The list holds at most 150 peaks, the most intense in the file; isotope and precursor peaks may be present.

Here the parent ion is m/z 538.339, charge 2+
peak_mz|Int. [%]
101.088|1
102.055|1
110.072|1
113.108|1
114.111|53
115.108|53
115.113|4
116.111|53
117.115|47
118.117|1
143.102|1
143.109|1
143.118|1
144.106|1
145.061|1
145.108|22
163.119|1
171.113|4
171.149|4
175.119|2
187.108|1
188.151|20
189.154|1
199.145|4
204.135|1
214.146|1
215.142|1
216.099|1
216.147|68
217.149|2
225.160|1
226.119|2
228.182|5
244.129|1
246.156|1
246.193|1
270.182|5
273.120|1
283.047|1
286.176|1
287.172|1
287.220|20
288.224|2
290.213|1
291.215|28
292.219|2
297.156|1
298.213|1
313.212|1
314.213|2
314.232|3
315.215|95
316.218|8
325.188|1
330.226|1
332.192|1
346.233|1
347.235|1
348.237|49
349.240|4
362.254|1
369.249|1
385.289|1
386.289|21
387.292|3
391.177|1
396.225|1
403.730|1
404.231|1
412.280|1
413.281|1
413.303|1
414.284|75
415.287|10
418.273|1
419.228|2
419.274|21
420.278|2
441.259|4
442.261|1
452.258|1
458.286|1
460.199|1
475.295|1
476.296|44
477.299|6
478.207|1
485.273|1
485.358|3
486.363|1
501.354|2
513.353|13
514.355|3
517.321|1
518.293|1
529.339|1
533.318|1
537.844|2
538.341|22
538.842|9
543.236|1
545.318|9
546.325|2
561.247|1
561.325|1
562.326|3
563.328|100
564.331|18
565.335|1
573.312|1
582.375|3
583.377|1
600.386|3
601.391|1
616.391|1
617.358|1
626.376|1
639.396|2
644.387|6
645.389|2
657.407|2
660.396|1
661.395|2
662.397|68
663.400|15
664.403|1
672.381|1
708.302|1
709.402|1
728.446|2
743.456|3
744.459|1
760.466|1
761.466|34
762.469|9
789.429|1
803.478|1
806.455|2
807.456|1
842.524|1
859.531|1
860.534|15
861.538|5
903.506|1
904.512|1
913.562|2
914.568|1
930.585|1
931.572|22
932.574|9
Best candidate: [+144.1021]-AVVVSGAGK[+144.1021]
Estimated confidence: 99%
Also possible: n/a
Modifications: an iTRAQ 4-plex tag on the N-terminus and an iTRAQ 4-plex tag on K9 | Share of listed intensity explained: 90% | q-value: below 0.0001 | Protein match: Delta(3,5)-Delta(2,4)-dienoyl-CoA isomerase, mitochondrial (Ech1, O35459) | Location: 103-111 | Protein's organism: Mus musculus | Measured neutral mass: 1074.663 Da | Residues whose order the peaks leave open: none
Peak labels:
* 563.328 = y5
* 315.215 = b2
* 414.284 = b3
* 216.147 = b1
* 662.397 = y6
* 114.111 = tag reporter
* 115.108 = tag reporter
* 116.111 = tag reporter
* 348.237 = y2
* 117.115 = tag reporter
* 476.296 = y4
* 761.466 = y7
* 291.215 = y1
* 145.108 = intact tag
* 538.341 = precursor^2+
* 419.274 = y3
* 386.289 = a3
* 287.220 = a2
* 188.151 = a1
* 564.331 = y5 13C
* 663.400 = y6 13C
* 860.534 = y8
* 513.353 = b4
* 415.287 = b3 13C
* 538.842 = precursor^2+ 13C
* 762.469 = y7 13C
* 545.318 = y5-18
* 316.218 = b2 13C
* 477.299 = y4 13C
* 644.387 = y6-18
* 861.538 = y8 13C
* 171.149 = VV-28 internal
* 349.240 = y2 13C
* 199.145 = VV internal
* 115.113 = tag reporter
* 582.375 = b5-18
* 485.358 = a4
* 743.456 = y7-18
* 600.386 = b5
* 387.292 = a3 13C
* 514.355 = b4 13C
* 420.278 = y3 13C
* 217.149 = b1 13C
* 639.396 = b6-18
* 292.219 = y1 13C
* 657.407 = b6
* 546.325 = y5-18 13C
* 288.224 = a2 13C
* 645.389 = y6-18 13C
* 728.446 = b7
* 226.119 = VSG-18 internal
* 529.339 = precursor-18^2+
* 842.524 = y8-18
* 216.099 = SGA internal
* 187.108 = VS internal
* 244.129 = VSG internal
* 118.117 = tag reporter 13C
* 458.286 = y4-18
* 744.459 = y7-18 13C
* 273.120 = SGAG internal
* 583.377 = b5-18 13C
* 330.226 = y2-18
* 189.154 = a1 13C
* 565.335 = y5 13C2
* 286.176 = VVS internal
* 601.391 = b5 13C
* 664.403 = y6 13C2
* 298.213 = VVV internal
* 486.363 = a4 13C
* 145.061 = SG internal

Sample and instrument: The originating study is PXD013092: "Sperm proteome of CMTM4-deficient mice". Sample organism: Mus musculus. Conditions of this sample: material: sperm; itraq mix: Cmtm4 knockout and wild type. Digestion was done with trypsin. Instrument used: Q Exactive.